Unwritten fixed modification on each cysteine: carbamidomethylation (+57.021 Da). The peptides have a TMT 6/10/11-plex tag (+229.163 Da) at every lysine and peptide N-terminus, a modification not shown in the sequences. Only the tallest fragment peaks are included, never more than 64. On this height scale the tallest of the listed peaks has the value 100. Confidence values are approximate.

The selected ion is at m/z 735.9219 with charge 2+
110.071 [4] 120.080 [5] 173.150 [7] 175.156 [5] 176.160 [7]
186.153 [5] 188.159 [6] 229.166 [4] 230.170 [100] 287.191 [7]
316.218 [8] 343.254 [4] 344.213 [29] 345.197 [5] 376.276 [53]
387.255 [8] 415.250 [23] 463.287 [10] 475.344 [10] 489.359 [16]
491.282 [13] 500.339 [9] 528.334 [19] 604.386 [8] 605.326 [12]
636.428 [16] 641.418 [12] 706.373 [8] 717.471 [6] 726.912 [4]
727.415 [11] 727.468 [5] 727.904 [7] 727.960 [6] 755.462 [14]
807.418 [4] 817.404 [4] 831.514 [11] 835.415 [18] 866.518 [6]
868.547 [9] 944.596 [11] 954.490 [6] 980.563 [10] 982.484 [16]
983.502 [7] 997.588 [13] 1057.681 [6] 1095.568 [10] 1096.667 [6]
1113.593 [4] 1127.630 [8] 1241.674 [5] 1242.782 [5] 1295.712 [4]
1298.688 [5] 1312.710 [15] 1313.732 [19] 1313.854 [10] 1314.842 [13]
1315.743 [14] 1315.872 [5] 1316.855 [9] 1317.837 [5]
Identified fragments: y1 (376.276), y2 (489.359), y3 (636.428), y5 (866.518), y6 (980.563), y7 (1127.630), b1 (344.213), b2 (491.282), b3 (605.326), b5 (835.415), b6 (982.484), b7 (1095.568), b5-H2O (817.404), a1 (316.218), a2 (463.287), a5 (807.418), a6 (954.490), prec-H2O^2+ (726.912), prec-NH3^2+ (727.415), imm. F (120.080), whole tag (230.170)
Interpretation: NFNETFLK
Estimated probability: 98%
Close rivals: n/a
Mods: only the fixed ones; Elemental formula: C63[13C]8H109N13[15N]2O18; Monoisotopic mass: 1469.8284 Da; Mass error: +0.6 ppm; Bond coverage: 6 of 7; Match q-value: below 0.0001; Measured neutral mass: 1469.829 Da; Residues whose order the peaks leave open: E4-T5

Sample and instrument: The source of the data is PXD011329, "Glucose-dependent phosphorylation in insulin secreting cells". The sample was sourced from Rattus norvegicus. Sample conditions: strain: INS-1E; material: cell lysate; medium: Krebs-Ringer bicarbonate HEPES buffer; multiplexed conditions: high glucose 16.7 mM and low glucose 2.5 mM at 5, 30 and 60 min. Enzyme: trypsin. Data acquired on LTQ Orbitrap Elite.